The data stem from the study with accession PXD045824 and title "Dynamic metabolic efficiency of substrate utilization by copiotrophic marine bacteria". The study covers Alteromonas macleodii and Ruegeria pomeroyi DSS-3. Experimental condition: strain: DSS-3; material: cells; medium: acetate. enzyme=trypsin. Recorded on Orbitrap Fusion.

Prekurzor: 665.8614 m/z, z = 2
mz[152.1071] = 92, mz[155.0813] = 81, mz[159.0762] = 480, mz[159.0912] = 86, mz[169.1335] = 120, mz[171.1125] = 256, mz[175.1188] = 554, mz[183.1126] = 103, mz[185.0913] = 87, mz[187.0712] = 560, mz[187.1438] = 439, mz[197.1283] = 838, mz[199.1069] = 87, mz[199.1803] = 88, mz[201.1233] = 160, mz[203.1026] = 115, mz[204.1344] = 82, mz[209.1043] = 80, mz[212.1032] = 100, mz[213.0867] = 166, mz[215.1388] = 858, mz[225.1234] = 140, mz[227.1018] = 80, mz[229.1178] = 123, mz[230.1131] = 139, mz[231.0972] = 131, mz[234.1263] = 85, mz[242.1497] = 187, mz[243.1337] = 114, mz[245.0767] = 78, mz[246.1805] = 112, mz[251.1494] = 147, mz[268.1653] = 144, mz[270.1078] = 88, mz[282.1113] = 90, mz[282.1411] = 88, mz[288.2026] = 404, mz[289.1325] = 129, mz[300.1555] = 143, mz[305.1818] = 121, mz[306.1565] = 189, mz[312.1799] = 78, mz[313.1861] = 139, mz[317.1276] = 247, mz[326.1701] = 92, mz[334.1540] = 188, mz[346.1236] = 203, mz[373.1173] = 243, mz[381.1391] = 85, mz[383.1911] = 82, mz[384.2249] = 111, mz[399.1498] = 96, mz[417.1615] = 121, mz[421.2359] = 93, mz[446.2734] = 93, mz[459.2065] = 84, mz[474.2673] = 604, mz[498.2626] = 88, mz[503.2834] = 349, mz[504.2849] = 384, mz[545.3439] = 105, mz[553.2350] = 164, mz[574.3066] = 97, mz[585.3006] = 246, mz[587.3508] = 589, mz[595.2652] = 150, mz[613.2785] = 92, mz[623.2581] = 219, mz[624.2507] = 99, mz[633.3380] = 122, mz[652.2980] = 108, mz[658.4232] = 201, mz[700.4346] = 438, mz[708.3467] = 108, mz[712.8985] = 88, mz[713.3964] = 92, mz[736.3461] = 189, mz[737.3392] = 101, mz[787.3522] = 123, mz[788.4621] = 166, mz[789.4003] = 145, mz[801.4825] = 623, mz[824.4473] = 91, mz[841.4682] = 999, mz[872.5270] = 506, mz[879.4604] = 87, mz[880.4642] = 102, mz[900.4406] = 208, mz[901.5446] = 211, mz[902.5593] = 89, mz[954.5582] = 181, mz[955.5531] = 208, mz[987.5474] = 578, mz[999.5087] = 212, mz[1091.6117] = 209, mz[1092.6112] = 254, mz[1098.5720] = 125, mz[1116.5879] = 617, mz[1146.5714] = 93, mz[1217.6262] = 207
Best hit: LTEDATLLGELR (very strong, 99%)
PTMs: none
Intensity explained: 39%
Backbone bonds with an ion: 10 of 11
From protein: Small ribosomal subunit protein bS1 (SPOA0306, Q5LKS3)
Residues: 166-177
Measured neutral mass: 1329.708 Da
Order not shown by the fragments: G9-E10
Interpreted peaks:
mz,ion
175.12,y1
288.20,y2
474.27,y4
587.35,y5
700.43,y6
801.48,y7
872.53,y8
987.55,y9
1116.59,y10
1217.63,y11
215.14,b2
459.21,b4
1098.57,y10-18
197.13,b2-18
326.17,b3-18
613.28,b6-18
187.14,a2
300.16,int LGE
346.12,int TED
417.16,int TEDA
Probably mixed in: WFVLSDSPPER/2 at m/z 666.83, with b2 334.15, y5 585.30, b5 633.34, y7 787.35, y8 900.44, y9 999.51, y10 1146.57